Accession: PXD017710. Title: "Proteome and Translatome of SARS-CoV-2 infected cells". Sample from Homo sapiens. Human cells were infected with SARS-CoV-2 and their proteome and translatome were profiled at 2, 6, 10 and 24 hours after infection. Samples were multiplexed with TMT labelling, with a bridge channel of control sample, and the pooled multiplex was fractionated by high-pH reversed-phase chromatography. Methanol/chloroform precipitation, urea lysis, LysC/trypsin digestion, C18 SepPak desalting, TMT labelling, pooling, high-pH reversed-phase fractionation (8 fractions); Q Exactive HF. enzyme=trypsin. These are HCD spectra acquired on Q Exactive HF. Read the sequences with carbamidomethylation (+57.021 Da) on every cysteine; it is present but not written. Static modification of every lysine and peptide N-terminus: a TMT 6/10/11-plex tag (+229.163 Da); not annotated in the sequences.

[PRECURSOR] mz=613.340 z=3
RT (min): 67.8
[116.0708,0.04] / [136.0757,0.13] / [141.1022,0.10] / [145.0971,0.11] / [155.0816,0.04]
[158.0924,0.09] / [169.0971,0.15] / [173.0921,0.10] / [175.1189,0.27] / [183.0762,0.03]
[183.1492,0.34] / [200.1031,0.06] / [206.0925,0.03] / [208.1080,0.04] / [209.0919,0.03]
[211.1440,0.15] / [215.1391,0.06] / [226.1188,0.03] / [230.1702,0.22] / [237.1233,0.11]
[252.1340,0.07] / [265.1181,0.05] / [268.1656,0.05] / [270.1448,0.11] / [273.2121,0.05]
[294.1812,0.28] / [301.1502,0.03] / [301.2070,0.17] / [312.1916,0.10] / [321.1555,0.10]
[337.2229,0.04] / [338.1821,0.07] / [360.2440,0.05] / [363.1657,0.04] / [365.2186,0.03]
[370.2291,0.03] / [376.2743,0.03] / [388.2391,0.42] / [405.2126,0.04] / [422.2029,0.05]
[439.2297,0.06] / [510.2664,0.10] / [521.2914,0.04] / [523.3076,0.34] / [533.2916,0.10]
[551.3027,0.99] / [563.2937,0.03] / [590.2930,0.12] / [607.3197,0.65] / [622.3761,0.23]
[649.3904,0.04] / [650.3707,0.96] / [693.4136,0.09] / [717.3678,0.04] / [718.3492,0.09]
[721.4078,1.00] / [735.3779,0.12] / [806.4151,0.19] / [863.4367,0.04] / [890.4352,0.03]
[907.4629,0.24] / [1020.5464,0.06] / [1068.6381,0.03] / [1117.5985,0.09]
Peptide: ASYVAPLTAQPATYR
Confidence: confident
Elemental formula: C81[13C]4H133N20[15N]O24
Matched intensity: 95%
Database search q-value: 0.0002
Protein: RNA-binding protein 14 (RBM14, Q96PK6)
Residues: 224-238
Taxon: Homo sapiens
Residues the ladder does not order: none
Marked peaks:
136.0757 → immonium Y
141.1022 → AP-28 internal
145.0971 → TA-28 internal
155.0816 → TA-18 internal
158.0924 → y1-17
169.0971 → AP internal
173.0921 → TA internal
175.1189 → y1
183.1492 → PL-28 internal
200.1031 → AQ internal
211.1440 → PL internal
215.1391 → LT internal
226.1188 → QP internal
230.1702 → tag ion
237.1233 → TY-28 internal
252.1340 → PAT-18 internal
265.1181 → TY internal
268.1656 → VAP internal
270.1448 → PAT internal
273.2121 → a1
294.1812 → PLT-18 internal
301.1502 → TAQ internal
301.2070 → b1
312.1916 → PLT internal
321.1555 → y2-17
338.1821 → y2
360.2440 → a2
370.2291 → b2-18
388.2391 → b2
422.2029 → y3-17
439.2297 → y3
510.2664 → y4
523.3076 → a3
533.2916 → b3-18
551.3027 → b3
590.2930 → y5-17
607.3197 → y5
622.3761 → a4
650.3707 → b4
693.4136 → a5
717.3678 → y6-18
718.3492 → y6-17
721.4078 → b5
735.3779 → y6
806.4151 → y7
890.4352 → y8-17
907.4629 → y8
1020.5464 → y9
1117.5985 → y10